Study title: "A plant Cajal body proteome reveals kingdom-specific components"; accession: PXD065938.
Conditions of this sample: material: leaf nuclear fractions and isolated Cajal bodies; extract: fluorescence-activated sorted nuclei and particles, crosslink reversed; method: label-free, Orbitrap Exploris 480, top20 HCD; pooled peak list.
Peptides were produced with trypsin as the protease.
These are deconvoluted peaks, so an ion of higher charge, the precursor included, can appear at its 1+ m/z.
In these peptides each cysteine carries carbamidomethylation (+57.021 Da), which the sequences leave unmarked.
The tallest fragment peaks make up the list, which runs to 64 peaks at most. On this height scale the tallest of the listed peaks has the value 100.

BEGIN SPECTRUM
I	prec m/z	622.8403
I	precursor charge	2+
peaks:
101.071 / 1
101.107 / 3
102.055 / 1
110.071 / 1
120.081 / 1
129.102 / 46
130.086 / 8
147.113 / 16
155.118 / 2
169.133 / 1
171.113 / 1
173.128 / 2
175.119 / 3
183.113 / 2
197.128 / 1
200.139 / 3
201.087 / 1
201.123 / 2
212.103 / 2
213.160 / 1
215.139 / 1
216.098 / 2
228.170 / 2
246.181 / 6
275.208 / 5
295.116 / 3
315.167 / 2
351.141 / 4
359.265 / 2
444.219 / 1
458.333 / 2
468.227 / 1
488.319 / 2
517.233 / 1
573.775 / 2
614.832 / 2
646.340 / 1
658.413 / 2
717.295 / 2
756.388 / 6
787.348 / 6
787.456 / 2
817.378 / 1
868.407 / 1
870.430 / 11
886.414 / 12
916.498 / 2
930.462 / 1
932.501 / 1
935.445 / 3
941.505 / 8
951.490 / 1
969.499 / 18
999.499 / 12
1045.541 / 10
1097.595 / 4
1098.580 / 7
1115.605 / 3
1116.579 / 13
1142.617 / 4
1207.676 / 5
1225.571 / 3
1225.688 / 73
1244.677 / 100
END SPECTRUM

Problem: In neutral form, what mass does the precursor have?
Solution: A neutral mass of 1243.666 Da follows from (m/z − 1.00728) × 2.

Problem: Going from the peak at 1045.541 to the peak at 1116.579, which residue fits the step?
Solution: The observed gap, 71.038, agrees with the residue mass of alanine (A), 71.037.

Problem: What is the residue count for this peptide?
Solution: A total of 11 residues.

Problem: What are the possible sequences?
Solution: KAEEEAEVLVK, probability 99%

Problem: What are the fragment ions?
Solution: a1 = 101.11; imm(E) = 102.06; y1-H2O = 129.10; y1-NH3 = 130.09; y1 = 147.11; b2-NH3 = 183.11; b2 = 200.14; y2-H2O = 228.17; y2 = 246.18; y3 = 359.27; y4 = 458.33; y6 = 658.41; b7 = 787.35; y7 = 787.46; b8-H2O = 868.41; b8 = 886.41; y8 = 916.50; b9 = 999.50; y9 = 1045.54; y10 = 1116.58; parent = 1244.68